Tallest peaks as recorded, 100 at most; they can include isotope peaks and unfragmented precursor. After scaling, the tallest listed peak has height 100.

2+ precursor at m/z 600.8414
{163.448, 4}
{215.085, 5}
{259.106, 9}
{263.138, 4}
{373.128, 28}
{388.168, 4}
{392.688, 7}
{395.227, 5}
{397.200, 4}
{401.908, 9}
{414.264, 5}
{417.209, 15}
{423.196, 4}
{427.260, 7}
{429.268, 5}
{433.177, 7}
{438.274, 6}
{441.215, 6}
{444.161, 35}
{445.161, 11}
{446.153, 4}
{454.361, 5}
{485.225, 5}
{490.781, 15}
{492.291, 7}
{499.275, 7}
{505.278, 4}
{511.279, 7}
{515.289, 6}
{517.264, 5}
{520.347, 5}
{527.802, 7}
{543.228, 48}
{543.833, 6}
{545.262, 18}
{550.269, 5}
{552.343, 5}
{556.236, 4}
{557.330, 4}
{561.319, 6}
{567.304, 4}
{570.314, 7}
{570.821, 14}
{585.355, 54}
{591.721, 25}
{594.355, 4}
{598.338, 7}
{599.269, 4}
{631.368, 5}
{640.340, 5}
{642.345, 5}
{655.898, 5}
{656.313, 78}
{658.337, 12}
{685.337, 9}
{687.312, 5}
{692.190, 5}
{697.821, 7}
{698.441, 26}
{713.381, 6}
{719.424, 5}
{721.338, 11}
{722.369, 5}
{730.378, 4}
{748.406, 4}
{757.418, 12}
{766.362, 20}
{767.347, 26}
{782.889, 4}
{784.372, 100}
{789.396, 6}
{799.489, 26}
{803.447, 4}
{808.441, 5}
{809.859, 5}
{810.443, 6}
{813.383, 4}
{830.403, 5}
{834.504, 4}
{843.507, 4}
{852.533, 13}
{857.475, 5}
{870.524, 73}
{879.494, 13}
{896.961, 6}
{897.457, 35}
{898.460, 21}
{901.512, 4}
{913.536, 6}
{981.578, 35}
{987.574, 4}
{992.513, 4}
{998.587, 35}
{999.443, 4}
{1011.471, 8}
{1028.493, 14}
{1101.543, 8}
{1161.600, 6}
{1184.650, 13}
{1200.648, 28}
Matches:
* TTQATLPLLDK	secure, 99%
Modified residues: none
Molecular formula: C53H93N13O18
Precursor error: -6.6 ppm
Explained intensity: 18%
Backbone bonds with an ion: 6 of 10
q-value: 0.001
From protein: Exosome complex protein (PDIGIT_LOCUS8865, A0A9W4XPA1)
Location: 35-45
Fragment ions: y8 at 870.524, y5 at 585.355, y9 at 998.587, y7 at 799.489, y6 at 698.441, b7 at 713.381

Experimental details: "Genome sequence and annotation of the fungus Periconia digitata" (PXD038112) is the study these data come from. Sample from Periconia digitata. Sample conditions: strain: Y3 (CNCM I-4278); material: mycelium. Digest: trypsin. The experiment used timsTOF Pro as its mass spectrometer.